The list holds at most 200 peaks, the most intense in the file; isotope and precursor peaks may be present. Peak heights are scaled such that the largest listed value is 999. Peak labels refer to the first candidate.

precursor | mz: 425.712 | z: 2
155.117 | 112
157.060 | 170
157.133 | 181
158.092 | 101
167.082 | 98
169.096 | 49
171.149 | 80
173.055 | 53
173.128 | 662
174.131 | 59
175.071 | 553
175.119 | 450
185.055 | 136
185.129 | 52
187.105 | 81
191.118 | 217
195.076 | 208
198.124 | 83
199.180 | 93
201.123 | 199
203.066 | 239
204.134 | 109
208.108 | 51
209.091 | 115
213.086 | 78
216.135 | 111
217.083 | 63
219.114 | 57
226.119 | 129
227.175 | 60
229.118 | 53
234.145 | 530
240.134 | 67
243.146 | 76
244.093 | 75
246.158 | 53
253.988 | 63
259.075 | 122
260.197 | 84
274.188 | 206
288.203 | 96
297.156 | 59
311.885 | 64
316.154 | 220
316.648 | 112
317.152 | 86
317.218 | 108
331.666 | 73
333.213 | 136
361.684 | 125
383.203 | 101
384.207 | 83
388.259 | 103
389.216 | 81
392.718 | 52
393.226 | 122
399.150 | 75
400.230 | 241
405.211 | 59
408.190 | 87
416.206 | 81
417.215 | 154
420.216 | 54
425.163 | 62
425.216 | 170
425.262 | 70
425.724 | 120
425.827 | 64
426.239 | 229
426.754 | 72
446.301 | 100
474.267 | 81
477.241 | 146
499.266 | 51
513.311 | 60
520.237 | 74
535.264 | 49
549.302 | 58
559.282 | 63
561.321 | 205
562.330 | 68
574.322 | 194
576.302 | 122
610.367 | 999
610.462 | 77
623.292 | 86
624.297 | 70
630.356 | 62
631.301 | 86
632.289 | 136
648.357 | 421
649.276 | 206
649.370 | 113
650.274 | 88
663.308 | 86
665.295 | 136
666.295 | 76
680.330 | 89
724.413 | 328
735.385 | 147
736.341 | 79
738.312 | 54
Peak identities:
y2 +SK	234.15
y3 +V	333.21
y4 +L	446.30
y5 +D	561.32
y6 +S	648.36
y7 +S	735.39
b2 +DS	203.07
y2-H2O	216.14
b2-H2O	185.06
a2	175.07
Peptide candidates:
1) DSSDLVSK (confidence 99%)
Modified residues: none | Elemental formula: C34H59N9O16 | Monoisotopic mass: 849.4080 Da | Cleavages seen: 6 of 7 | Precursor neutral mass: 849.409 Da | Order not shown by the fragments: S7-K8

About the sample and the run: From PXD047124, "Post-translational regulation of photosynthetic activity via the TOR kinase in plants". Sample source (organism): Nicotiana benthamiana. Conditions of this sample: material: leaf; treatment: biotin labelling; time: 30 min; extract: streptavidin enrichment of biotinylated proteins. Proteins were cut into peptides with trypsin. Spectra were recorded on Q Exactive using HCD fragmentation.